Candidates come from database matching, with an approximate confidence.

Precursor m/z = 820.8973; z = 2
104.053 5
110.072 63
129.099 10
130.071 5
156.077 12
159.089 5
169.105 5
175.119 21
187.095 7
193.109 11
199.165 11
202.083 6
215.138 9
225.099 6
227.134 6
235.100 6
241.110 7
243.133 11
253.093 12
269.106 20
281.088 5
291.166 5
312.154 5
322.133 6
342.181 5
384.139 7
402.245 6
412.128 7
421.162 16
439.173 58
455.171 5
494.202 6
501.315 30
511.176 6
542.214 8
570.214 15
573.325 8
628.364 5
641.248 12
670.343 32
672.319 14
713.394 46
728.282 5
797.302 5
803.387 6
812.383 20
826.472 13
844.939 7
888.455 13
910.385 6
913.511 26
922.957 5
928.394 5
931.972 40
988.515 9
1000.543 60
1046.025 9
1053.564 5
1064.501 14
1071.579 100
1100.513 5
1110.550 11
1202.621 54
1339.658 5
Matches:
1. WDHMASSLPDVVQR (99%)
PTMs: none; Monoisotopic mass: 1639.7777 Da; Matched intensity: 69%; Protein match: Dynactin subunit 2 (DCTN2, Q9PTG6); Location: 325-338
Fragment matches: 175.119 y1; 402.245 y3; 501.315 y4; 713.394 y6; 826.472 y7; 913.511 y8; 1000.543 y9; 1071.579 y10; 1202.621 y11; 670.343 y12++; 439.173 b3; 570.214 b4; 641.248 b5; 728.282 b6; 928.394 b8; 1053.564 y10-H2O; 421.162 b3-H2O; 797.302 b7-H2O; 910.385 b8-H2O; 542.214 a4; 812.383 p-NH3++; 225.099 int(DH-CO); 241.110 int(HM-CO); 253.093 int(DH); 269.106 int(HM); 312.154 int(PDV); 455.171 int(DHMA); 104.053 imm(M); 110.072 imm(H)

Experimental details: The sample is from Gallus gallus. The sample: strain: specific-pathogen-free White Leghorn; material: spleen; time: 4 days post-infection. Peptides were generated by digestion with trypsin. The data come from Q Exactive.